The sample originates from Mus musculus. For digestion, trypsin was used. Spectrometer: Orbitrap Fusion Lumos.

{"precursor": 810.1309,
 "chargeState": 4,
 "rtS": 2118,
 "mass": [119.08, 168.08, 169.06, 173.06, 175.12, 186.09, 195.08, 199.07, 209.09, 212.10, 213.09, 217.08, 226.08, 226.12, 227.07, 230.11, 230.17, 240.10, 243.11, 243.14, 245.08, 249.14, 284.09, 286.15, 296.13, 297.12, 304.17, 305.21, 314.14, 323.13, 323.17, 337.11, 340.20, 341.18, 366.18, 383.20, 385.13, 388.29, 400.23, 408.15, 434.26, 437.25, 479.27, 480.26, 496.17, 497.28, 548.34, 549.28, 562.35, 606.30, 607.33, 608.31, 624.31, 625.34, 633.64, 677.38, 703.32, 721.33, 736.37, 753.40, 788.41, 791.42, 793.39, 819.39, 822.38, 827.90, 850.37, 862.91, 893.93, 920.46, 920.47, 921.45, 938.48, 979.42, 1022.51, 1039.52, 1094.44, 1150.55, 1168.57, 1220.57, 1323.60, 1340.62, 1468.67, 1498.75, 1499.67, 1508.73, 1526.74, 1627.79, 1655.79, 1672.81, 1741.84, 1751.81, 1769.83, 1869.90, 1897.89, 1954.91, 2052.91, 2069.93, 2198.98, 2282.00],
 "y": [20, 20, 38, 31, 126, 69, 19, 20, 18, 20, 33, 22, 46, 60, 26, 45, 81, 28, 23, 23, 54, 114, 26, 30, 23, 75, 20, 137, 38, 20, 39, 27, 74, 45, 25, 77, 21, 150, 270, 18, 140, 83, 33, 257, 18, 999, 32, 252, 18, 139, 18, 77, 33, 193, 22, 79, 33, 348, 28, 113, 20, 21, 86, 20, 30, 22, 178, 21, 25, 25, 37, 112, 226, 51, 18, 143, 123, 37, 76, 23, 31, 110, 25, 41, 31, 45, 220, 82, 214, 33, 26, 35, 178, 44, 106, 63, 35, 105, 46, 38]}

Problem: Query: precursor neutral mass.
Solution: (m/z − 1.00728) × 4 = 3236.494 Da.

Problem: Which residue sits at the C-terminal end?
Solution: R (arginine).

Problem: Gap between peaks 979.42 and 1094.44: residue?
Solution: Peak-to-peak difference 115.02; matches aspartate (D), residue mass 115.03.

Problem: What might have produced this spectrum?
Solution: (+304.21)-EDGN(+0.98)EEDK(+304.21)ENQGDETQGQQPPQR (99%)

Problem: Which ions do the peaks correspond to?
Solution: y4 497.28; b4 721.33; y3 400.23; y4-NH3 480.26; b2 549.28; y8 938.48; b8 1526.74; b9 1655.79; y5 625.34; b10 1769.83; b5 850.37; y9 1039.52; b1 434.26; b3 606.30; cleaved tag 305.21; y1 175.12; b7 1094.44; y4++ 249.14; y6 753.40; y8-NH3 921.45; y12 1340.62; b11 1897.89; b13 2069.93; y7-NH3 793.39; a9 1627.79; EDK(+304.21) internal 677.38; y3-NH3 383.20; y5-NH3 608.31; y10 1168.57; QG internal 186.09; b12 1954.91; QP internal 226.12; N(+0.98)E internal 245.08; b6 979.42; b14 2198.98; b8-H2O 1508.73; TQ internal 230.11; a11 1869.90; a8 1498.75; QPP internal 323.17; b15-H2O 2282.00; QGQ internal 314.14; y10-H2O 1150.55; b10-H2O 1751.81; b13-NH3 2052.91; b4-H2O 703.32; y4-H2O 479.27; DK(+304.21) internal 548.34; DG internal 173.06; y2-NH3 286.15; a5 822.38; y6-NH3 736.37; N(+0.98)E-H2O internal 227.07; a10 1741.84; y13 1468.67; NQ internal 243.11; N(+0.98)E-CO internal 217.08; DK(+304.21)EN internal 791.42; TQ-H2O internal 212.10; b9-H2O++ 819.39; y9-NH3 1022.51; K(+304.21)E internal 562.35